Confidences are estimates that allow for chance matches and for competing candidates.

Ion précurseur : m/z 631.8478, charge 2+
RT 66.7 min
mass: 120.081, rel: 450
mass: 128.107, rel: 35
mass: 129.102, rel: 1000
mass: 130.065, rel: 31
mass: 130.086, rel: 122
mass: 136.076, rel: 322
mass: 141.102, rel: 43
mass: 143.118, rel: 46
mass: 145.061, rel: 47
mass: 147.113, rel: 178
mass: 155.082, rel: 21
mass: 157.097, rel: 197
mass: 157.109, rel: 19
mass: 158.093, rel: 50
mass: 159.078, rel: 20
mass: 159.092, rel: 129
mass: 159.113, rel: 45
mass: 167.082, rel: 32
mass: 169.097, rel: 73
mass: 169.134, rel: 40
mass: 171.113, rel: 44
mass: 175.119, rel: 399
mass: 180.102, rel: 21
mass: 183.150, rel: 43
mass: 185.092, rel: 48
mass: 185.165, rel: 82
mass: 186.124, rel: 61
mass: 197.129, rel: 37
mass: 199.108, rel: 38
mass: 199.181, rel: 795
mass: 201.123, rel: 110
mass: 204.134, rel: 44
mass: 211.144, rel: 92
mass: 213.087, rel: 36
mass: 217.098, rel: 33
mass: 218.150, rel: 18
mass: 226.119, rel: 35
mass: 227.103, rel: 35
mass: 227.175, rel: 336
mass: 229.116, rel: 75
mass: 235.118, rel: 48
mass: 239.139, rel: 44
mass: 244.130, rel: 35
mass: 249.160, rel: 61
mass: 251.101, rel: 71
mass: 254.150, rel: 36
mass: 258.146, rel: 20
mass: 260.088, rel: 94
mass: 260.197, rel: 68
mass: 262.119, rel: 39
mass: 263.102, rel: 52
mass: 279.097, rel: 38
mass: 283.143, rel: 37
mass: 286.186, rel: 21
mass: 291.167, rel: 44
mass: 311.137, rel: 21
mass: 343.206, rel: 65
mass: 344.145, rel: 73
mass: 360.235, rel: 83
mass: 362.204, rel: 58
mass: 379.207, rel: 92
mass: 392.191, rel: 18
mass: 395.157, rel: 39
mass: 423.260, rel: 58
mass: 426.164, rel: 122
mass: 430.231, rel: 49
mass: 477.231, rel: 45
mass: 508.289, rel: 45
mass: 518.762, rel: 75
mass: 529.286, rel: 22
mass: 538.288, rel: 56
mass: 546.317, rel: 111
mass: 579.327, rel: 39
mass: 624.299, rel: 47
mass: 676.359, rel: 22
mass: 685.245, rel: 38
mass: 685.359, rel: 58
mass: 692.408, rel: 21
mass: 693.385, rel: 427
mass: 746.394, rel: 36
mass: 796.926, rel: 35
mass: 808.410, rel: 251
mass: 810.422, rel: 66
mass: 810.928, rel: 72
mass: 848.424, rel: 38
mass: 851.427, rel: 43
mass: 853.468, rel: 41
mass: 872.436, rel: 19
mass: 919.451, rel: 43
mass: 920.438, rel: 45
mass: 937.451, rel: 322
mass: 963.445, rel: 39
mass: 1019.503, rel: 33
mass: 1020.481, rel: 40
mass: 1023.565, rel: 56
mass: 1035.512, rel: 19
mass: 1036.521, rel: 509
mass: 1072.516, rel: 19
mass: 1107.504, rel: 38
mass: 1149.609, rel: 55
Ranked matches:
* LIVEDFWGKR 99%
Mods: none
Calculated monoisotopic mass: 1261.6819 Da
Precursor error: -0.7 ppm
Organism: Treponema denticola
Observed mass: 1261.681 Da
Fragment matches: a2 (199.181), y8 (1036.521), Imm-F (120.081), y5 (693.385), y1 (175.119), b2 (227.175), y7 (937.451), y6 (808.410), Imm-W (159.092), y4 (546.317), internal VE-28 (201.123), y3 (360.235), y8(2+) (518.762), internal VE (229.116), internal VED (344.145), y3-17 (343.206), internal GK (186.124), y9 (1149.609), internal DF (263.102), y1-17 (158.093), y7-18 (919.451), y8-17 (1019.503), y4-17 (529.286), y5-17 (676.359), y2-17 (286.186), y1-18 (157.109)

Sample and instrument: Organism of origin: Treponema denticola ATCC 35405. Conditions of this sample: strain: ATCC 35405. Enzyme: trypsin. MS/MS acquired on Q Exactive.